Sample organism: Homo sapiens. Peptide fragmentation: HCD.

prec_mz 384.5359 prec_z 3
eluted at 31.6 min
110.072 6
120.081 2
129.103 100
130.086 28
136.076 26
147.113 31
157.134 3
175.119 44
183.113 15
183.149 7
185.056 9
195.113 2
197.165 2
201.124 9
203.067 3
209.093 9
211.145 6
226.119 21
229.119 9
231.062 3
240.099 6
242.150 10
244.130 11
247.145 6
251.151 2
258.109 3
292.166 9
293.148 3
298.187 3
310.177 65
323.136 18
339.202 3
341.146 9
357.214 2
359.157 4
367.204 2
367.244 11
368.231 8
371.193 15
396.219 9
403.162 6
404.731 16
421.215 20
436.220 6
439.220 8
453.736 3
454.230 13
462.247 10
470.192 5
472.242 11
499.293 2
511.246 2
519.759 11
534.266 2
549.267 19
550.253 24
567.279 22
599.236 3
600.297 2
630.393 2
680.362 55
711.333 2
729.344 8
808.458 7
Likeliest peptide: LDDKIQEYK, probability 0.99
Modified residues: none; Molecular formula: C51H82N12O18; Calculated monoisotopic mass: 1150.5870 Da; Precursor error: -1.0 ppm; Matched intensity: 69%; Backbone bonds with an ion: 8 of 8; Protein's organism: Homo sapiens; Precursor neutral mass: 1150.586 Da; Stretches of unproven order: none
Peaks accounted for: y1-H2O+ = 129.103 | y1-NH3+ = 130.086 | immonium Y = 136.076 | y1+ = 147.113 | a2+ = 201.124 | internal-DD-CO = 203.067 | b2+ = 229.119 | internal-DD = 231.062 | internal-QE-H2O = 240.099 | internal-IQ = 242.150 | internal-DK = 244.130 | internal-QE = 258.109 | y2-H2O+ = 292.166 | y2-NH3+ = 293.148 | y2+ = 310.177 | internal-DKI = 357.214 | internal-DDK = 359.157 | internal-IQE = 371.193 | y6-NH3++ = 396.219 | y6++ = 404.731 | y3+ = 439.220 | y7-NH3++ = 453.736 | b4-H2O+ = 454.230 | y7++ = 462.247 | b4+ = 472.242 | y8-NH3++ = 511.246 | y8++ = 519.759 | y4-H2O+ = 549.267 | y4-NH3+ = 550.253 | y4+ = 567.279 | y5+ = 680.362 | y6+ = 808.458